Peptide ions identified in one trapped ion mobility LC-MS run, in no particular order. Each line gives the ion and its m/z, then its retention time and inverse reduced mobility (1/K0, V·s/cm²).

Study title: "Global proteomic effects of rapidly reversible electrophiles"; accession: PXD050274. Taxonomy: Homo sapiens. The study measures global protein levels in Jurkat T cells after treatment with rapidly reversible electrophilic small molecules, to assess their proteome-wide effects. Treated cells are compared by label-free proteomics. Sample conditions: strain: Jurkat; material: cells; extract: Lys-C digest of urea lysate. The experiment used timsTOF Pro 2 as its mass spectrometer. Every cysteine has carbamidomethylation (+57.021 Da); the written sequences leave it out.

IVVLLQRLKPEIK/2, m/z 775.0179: 32.5 min, 1/K0 1.095
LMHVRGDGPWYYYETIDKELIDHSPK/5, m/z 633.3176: 39.2 min, 1/K0 0.898
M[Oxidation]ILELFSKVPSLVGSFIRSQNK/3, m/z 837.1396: 49.8 min, 1/K0 1.095
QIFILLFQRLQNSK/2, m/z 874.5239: 44.9 min, 1/K0 1.141
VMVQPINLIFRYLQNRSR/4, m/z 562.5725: 46.8 min, 1/K0 0.815
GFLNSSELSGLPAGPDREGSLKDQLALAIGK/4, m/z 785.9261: 40.9 min, 1/K0 1.012
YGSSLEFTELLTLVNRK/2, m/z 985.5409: 45.9 min, 1/K0 1.246
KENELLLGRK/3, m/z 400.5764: 19.1 min, 1/K0 0.707
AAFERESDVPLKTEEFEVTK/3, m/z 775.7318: 29.2 min, 1/K0 0.982
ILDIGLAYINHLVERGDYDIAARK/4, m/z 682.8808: 43.4 min, 1/K0 0.925
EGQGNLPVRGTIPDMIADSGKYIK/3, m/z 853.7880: 36.7 min, 1/K0 1.103
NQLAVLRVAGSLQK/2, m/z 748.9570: 31.6 min, 1/K0 1.077
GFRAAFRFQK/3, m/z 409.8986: 24.6 min, 1/K0 0.729
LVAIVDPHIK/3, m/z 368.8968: 28.5 min, 1/K0 0.726
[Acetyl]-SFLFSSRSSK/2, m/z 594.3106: 36.2 min, 1/K0 0.928
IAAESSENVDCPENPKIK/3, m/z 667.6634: 20.9 min, 1/K0 0.899
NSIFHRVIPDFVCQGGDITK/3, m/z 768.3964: 35.1 min, 1/K0 0.959
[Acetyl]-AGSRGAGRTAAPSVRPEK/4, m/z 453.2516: 15.6 min, 1/K0 0.801
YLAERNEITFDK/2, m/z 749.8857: 25.9 min, 1/K0 1.024
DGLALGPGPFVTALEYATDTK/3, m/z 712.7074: 54.1 min, 1/K0 0.959
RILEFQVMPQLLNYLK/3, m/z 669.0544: 48.0 min, 1/K0 0.947
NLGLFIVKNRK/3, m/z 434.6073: 27.1 min, 1/K0 0.722
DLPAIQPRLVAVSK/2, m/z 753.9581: 33.0 min, 1/K0 1.074
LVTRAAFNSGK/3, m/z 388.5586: 18.9 min, 1/K0 0.783
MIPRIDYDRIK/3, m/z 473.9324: 26.6 min, 1/K0 0.759
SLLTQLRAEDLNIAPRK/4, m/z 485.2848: 34.4 min, 1/K0 0.813
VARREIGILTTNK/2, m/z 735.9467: 21.1 min, 1/K0 1.029
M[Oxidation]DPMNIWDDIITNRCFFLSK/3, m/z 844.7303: 51.2 min, 1/K0 0.954
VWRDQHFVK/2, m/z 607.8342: 19.5 min, 1/K0 0.927
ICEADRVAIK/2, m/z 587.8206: 19.8 min, 1/K0 0.916
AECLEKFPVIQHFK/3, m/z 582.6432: 30.4 min, 1/K0 0.857
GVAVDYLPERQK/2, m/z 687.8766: 25.0 min, 1/K0 1.005
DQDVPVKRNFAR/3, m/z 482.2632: 23.8 min, 1/K0 0.743
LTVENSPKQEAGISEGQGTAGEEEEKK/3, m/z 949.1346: 20.3 min, 1/K0 1.166
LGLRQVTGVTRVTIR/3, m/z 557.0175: 25.1 min, 1/K0 0.888
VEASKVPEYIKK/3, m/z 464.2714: 19.9 min, 1/K0 0.752
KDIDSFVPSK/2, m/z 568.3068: 24.3 min, 1/K0 0.890
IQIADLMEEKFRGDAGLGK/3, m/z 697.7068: 37.2 min, 1/K0 0.925
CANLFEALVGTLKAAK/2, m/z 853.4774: 48.2 min, 1/K0 1.150
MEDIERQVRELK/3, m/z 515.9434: 25.5 min, 1/K0 0.775
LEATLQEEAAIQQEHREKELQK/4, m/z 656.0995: 23.9 min, 1/K0 0.904
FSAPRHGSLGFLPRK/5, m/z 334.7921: 24.3 min, 1/K0 0.712
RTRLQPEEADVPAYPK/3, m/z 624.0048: 22.9 min, 1/K0 0.918
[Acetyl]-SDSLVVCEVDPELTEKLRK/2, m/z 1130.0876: 36.9 min, 1/K0 1.242
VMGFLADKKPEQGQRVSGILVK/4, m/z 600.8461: 28.7 min, 1/K0 0.923
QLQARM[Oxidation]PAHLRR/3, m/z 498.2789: 18.0 min, 1/K0 0.788
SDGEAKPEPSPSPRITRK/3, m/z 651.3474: 14.8 min, 1/K0 0.871
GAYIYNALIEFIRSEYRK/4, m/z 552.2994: 48.1 min, 1/K0 0.807
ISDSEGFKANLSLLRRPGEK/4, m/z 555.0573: 28.7 min, 1/K0 0.800
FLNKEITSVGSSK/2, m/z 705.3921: 23.8 min, 1/K0 1.026
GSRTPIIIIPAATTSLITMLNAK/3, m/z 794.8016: 49.9 min, 1/K0 1.115
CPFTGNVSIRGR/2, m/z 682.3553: 21.1 min, 1/K0 0.998
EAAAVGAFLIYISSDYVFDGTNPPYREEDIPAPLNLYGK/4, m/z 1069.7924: 56.1 min, 1/K0 1.129
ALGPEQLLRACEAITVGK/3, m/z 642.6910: 38.3 min, 1/K0 0.855
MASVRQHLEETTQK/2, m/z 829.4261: 17.7 min, 1/K0 1.048
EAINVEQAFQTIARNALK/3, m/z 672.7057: 46.6 min, 1/K0 0.932
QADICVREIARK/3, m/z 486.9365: 20.5 min, 1/K0 0.771
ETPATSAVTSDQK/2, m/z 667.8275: 17.1 min, 1/K0 0.954
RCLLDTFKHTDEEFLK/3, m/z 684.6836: 32.4 min, 1/K0 0.904
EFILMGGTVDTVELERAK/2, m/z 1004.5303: 38.5 min, 1/K0 1.258
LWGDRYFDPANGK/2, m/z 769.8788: 31.6 min, 1/K0 1.034
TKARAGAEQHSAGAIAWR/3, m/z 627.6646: 14.3 min, 1/K0 0.899
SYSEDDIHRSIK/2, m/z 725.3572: 18.5 min, 1/K0 0.990
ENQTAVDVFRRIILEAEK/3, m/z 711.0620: 45.0 min, 1/K0 0.967
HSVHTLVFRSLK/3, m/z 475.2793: 21.9 min, 1/K0 0.813
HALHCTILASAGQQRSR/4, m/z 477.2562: 18.4 min, 1/K0 0.846
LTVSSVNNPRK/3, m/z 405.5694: 17.6 min, 1/K0 0.729
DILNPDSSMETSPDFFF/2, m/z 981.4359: 55.0 min, 1/K0 1.127